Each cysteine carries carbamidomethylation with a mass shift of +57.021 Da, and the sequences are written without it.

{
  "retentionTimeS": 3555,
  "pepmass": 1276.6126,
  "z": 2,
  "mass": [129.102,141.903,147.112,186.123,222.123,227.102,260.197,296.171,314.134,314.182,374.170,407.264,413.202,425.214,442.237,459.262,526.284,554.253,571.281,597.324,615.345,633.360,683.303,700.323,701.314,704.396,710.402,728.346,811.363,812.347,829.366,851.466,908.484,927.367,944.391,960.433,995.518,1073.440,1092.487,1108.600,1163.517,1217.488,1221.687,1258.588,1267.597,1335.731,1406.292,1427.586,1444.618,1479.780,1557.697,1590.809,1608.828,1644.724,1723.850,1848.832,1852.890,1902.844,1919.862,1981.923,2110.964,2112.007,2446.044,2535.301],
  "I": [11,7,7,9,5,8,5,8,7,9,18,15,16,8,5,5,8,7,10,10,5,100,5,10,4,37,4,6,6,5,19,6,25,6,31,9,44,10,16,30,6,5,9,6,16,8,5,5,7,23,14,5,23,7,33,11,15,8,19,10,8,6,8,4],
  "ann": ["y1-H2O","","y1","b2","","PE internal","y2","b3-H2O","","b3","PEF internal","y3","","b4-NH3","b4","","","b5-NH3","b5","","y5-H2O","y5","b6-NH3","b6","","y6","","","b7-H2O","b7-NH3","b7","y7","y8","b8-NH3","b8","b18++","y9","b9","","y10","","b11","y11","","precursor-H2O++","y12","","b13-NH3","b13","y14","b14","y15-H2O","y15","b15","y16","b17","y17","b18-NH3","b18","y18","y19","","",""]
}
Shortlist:
1. GKQQEEEN(+0.98)EGSNILSGFAPEFLK (0.99)
Modified residues: deamidation on N8
Cleavages seen: 19 of 22
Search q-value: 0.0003
Source protein: Glycinin G2 (GY2, P04405)
Position in protein: 205-227
Organism: Glycine max
Precursor neutral mass: 2551.211 Da
Order not fixed by the main ion series: G1-K2, G10-S11, P19-E20

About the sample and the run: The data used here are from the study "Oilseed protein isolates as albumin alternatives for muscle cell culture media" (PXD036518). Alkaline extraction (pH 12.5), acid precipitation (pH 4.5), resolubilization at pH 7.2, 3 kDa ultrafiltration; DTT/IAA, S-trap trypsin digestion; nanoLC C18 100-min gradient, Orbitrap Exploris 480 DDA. Sample conditions: organism: Glycine max; material: soybean protein isolate; extract: alkaline extraction, acid precipitation, soluble at pH 7.2, ultrafiltration 3 kDa. The digesting enzyme was trypsin. The spectra come from Orbitrap Exploris 480, and fragmentation was by HCD.